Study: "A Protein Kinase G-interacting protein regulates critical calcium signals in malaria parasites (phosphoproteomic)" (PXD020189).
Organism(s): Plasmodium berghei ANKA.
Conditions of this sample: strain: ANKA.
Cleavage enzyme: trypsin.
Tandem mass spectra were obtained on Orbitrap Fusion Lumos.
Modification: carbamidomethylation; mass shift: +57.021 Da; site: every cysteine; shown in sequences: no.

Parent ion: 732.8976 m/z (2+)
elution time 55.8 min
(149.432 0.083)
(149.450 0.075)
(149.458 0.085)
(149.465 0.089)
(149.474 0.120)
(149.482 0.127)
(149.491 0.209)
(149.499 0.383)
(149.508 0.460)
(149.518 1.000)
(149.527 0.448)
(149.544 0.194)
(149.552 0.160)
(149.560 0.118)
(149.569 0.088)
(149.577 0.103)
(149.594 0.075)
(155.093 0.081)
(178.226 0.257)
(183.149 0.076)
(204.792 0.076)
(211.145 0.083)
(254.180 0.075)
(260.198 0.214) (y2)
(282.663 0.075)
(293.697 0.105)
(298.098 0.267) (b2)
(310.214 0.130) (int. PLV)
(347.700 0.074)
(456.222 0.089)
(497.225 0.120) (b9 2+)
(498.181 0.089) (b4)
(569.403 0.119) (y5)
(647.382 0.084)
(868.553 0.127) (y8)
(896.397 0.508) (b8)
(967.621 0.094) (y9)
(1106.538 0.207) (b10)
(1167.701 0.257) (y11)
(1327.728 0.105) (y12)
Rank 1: HCAEVGLEPLVLK
Reliability: 99%
Modifications: only the fixed ones | Chemical formula: C65H109N17O19S | Calculated monoisotopic mass: 1463.7806 Da | Matched intensity: 31% | Cleavages seen: 8 of 12 | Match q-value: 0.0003 | Protein match: LCCL domain-containing protein (PBANKA_1300700, A0A509API0) | Position in protein: 628-640 | Taxon: Plasmodium berghei | Observed mass: 1463.781 Da | Residues the ladder does not order: A3-E4, G6-E8, L12-K13